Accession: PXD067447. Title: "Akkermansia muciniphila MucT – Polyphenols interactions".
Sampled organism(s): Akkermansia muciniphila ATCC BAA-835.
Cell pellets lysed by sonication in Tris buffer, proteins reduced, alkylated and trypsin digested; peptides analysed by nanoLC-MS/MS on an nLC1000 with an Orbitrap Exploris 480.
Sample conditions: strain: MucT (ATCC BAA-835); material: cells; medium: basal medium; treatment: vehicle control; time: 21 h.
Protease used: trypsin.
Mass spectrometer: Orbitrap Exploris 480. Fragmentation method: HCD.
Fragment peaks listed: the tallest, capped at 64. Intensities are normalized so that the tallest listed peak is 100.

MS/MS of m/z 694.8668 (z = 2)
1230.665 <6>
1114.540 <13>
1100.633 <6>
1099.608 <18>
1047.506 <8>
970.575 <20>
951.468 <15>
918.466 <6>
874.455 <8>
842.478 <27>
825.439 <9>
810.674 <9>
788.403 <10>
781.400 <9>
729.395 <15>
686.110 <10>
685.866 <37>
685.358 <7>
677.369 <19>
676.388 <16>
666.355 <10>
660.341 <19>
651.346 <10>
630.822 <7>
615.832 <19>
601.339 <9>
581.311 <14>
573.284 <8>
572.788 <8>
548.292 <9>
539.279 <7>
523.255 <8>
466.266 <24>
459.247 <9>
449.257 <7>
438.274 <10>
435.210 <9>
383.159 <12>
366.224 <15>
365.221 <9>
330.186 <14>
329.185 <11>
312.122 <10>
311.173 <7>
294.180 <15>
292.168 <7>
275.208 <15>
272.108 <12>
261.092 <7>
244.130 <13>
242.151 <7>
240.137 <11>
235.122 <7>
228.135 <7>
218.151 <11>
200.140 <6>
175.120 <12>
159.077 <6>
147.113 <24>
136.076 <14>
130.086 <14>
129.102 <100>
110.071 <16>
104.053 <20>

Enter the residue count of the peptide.
11 amino acid residues.

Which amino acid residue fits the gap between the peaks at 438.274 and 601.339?
Observed 163.065, residue mass 163.063, matched to tyrosine (Y).

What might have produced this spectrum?
1. GTMEKLQYYKK	0.99

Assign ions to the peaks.
147.11,y1
275.21,y2
438.27,y3
601.34,y4
729.40,y5
842.48,y6
970.58,y7
1099.61,y8
1230.67,y9
615.83,y9^2+
666.36,y10^2+
159.08,b2
660.34,b6
788.40,b7
951.47,b8
1114.54,b9
129.10,y1-H2O
130.09,y1-NH3
825.44,y6-NH3
272.11,b3-H2O
685.87,parent-H2O^2+
242.15,LQ internal
261.09,ME internal
292.17,YK internal
104.05,imm(M)
136.08,imm(Y)

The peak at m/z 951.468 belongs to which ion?
At m/z 951.468: b8, corresponding to the first 8 residues (GTMEKLQY), charge 1+.

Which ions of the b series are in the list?
b2, b6, b7, b8 and b9.

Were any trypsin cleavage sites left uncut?
The count is 2, after K5 and K10.